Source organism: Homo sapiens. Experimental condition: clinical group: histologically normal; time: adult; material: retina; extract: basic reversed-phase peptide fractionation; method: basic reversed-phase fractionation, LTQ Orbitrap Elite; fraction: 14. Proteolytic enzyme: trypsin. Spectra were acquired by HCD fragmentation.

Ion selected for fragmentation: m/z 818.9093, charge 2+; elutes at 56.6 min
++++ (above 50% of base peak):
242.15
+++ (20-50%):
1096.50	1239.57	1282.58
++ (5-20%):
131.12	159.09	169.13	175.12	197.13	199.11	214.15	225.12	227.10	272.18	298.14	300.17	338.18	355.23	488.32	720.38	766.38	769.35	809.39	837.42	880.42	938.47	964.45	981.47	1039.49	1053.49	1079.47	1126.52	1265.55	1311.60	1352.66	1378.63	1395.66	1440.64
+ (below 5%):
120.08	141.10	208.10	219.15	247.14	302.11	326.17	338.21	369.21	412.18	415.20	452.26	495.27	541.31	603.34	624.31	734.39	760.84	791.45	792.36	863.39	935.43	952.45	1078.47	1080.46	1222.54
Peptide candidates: {"LQIWDTAGQER(cit)YR": "65%", "LQIWDTAGQ(deam)ERYR": "30%"}
The fragments leave the site open.
Neutral mass: 1635.804 Da
Assignments (first sequence): y1 (175.12), y2 (338.18), y3 (495.27), y4 (624.31), y6 (809.39), y7 (880.42), y8 (981.47), y9 (1096.50), y10 (1282.58), y11 (1395.66), b2 (242.15), b3 (355.23), b4 (541.31), y6-NH3 (792.36), y7-NH3 (863.39), y8-NH3 (964.45), y9-NH3 (1079.47), y10-NH3 (1265.55), y11-NH3 (1378.63), b2-NH3 (225.12), b3-NH3 (338.21), a2 (214.15), int(IW-CO) (272.18), int(IW) (300.17), int(WD) (302.11), int(IWD) (415.20), imm. W (159.09)